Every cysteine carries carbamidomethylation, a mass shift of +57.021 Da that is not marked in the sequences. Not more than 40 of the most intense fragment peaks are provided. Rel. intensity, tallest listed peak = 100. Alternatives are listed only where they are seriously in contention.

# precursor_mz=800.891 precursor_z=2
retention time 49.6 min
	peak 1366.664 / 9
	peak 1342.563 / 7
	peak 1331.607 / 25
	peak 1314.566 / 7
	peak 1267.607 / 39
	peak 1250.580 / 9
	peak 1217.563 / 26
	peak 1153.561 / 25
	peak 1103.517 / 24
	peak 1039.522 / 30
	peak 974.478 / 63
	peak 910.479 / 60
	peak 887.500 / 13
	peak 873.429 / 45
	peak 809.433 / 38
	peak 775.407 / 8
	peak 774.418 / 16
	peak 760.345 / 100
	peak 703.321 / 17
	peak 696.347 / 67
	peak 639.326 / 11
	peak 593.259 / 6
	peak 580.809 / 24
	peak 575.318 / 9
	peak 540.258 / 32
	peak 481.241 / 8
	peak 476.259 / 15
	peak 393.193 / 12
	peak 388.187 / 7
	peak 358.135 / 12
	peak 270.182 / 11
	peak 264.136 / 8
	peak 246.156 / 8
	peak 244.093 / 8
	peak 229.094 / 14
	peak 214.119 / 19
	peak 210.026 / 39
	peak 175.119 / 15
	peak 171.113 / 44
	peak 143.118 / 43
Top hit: GIVNNETLGYFM[Oxidation]AR
Estimated probability: 0.99
Molecular formula: C70H109N19O22S; Backbone bonds with an ion: 12 of 13; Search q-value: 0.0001; Measured neutral mass: 1599.767 Da; Order not fixed by the main ion series: G1-I2
What each peak is: y6 760.345, y6-CH4SO 696.347, y8 974.478, y8-CH4SO 910.479, y7 873.429, b2 171.113, a2 143.118, y11-CH4SO 1267.607, y7-CH4SO 809.433, y4 540.258, y9-CH4SO 1039.522, y10 1217.563, y10-CH4SO 1153.561, y11 1331.607, y9 1103.517, internal VN 214.119, y5 703.321, y1 175.119, y4-CH4SO 476.259, internal NN 229.094, y3 393.193, internal NNE 358.135, y5-CH4SO 639.326, b3 270.182, b5-NH3 481.241, y2 246.156, internal NE 244.093

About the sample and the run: The digest was prepared with trypsin. Spectra were recorded on Q Exactive using HCD fragmentation.